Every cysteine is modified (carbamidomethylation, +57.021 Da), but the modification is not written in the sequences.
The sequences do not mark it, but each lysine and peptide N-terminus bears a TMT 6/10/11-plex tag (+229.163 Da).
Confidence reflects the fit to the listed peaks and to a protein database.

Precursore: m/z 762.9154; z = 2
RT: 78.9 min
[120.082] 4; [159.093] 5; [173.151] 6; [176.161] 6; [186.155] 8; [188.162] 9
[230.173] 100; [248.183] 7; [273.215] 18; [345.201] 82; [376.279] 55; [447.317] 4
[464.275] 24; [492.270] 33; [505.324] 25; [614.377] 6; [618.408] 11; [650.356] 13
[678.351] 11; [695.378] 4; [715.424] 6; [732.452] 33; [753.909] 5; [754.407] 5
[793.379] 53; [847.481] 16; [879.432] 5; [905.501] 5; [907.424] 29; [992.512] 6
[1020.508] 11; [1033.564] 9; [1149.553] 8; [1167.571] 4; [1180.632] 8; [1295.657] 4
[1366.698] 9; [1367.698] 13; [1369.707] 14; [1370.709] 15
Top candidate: DFWDNLEK (high)
Mods: only the fixed ones | Calculated mass: 1523.8026 Da | Intensity explained: 81% | Bonds covered: 7 of 7 | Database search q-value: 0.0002 | Protein: Apolipoprotein A-I (Apoa1, Q00623) | Location: 93-100 | Order not shown by the fragments: none
Fragment assignments: 230.173 whole tag; 345.201 b1+; 376.279 y1+; 793.379 b4+; 492.270 b2+; 732.452 y4+; 907.424 b5+; 505.324 y2+; 464.275 a2+; 847.481 y5+; 650.356 a3+; 1020.508 b6+; 618.408 y3+; 678.351 b3+; 1033.564 y6+; 1180.632 y7+; 1149.553 b7+; 992.512 a6+; 715.424 y4-NH3+; 754.407 p-NH3++; 159.093 imm W; 879.432 a5+; 753.909 p-H2O++; 120.082 imm F

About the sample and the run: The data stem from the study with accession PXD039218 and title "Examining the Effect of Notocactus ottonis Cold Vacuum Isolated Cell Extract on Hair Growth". Sample details: organism: Mus musculus; material: skin; treatment: vehicle (propylene glycol, ethanol, water); time: 1 week; fraction: 4. The digest was prepared with trypsin. The measurements used Q Exactive as the mass spectrometer and HCD for fragmentation.